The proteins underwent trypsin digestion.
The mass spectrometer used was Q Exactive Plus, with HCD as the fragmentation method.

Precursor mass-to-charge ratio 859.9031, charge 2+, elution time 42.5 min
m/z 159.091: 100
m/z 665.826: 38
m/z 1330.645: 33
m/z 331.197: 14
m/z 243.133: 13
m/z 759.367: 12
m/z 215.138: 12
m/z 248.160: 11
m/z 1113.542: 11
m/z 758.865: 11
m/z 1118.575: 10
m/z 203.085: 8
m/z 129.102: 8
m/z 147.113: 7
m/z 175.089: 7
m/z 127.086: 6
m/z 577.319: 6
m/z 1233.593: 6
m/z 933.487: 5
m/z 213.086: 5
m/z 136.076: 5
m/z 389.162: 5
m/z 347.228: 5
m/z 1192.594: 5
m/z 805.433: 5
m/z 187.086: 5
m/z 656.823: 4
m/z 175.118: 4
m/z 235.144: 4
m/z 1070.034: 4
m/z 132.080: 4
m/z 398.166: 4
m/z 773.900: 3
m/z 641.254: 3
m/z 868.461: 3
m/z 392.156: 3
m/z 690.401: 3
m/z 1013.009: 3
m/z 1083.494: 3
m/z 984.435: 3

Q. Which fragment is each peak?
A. 147.113 (y1) | 248.160 (y2) | 347.228 (y3) | 577.319 (y5) | 690.401 (y6) | 805.433 (y7) | 933.487 (y8) | 1118.575 (y10) | 1233.593 (y11) | 1330.645 (y12) | 665.826 (y12^2) | 758.865 (y13^2) | 203.085 (b2) | 389.162 (b3) | 129.102 (y1-H2O) | 656.823 (y12-H2O^2) | 175.089 (a2) | 213.086 (internal PD) | 215.138 (internal IT) | 398.166 (internal PDGQ) | 641.254 (internal PDGQQD) | 159.091 (Imm-W) | 759.367 (y13^2+i)

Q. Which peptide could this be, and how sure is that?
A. AMWPDGQQDITEVTK (confident, 99%)

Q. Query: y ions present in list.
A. y1, y2, y3, y5, y6, y7, y8, y10, y11, y12 and y13.

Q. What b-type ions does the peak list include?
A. b2 and b3.

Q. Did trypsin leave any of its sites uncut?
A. No site was missed.

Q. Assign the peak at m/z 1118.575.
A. That peak, m/z 1118.575, is y10: the last 10 residues (GQQDITEVTK), charge 1+.